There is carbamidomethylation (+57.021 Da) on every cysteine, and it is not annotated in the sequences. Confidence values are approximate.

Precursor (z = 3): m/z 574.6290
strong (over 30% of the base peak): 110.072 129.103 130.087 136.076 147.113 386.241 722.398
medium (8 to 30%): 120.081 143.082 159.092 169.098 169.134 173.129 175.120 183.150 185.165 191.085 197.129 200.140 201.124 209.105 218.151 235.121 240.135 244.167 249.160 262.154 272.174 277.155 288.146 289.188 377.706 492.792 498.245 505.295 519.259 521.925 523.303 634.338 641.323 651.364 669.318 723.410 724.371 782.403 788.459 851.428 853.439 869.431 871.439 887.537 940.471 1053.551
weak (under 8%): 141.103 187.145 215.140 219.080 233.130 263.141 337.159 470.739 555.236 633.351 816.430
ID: YLAHW(ox)LS(-h2o)MAQHPAAK - 50%; YLAH(ox)WLS(-h2o)MAQHPAAK - 30%; YLAHWLS(-h2o)M(ox)AQHPAAK - 5%
The peaks do not settle the modification site.
Organism: Homo sapiens; Observed mass: 1720.865 Da
Ions assigned under the best match: 110.072 immonium H, 129.103 y(1)-H2O, 130.087 y(1)-NH3, 136.076 immonium Y, 141.103 int PA-CO, 143.082 int AA, 147.113 y(1), 159.092 immonium W, 169.098 int PA, 200.140 y(2)-H2O, 201.124 y(2)-NH3, 209.105 int AH, 218.151 y(2), 235.121 int HP, 240.135 int PAA, 249.160 a(2), 262.154 y(5)^2, 277.155 b(2), 289.188 y(3), 386.241 y(4), 523.303 y(5), 634.338 y(6)-NH3, 651.364 y(6), 669.318 b(5)-H2O, 722.398 y(7), 782.403 b(6)-H2O, 851.428 b(7)-H2O, 853.439 y(8), 869.431 b(7)

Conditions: Species: Homo sapiens. Cleavage enzyme: trypsin. Spectra from Q Exactive, fragmentation method HCD.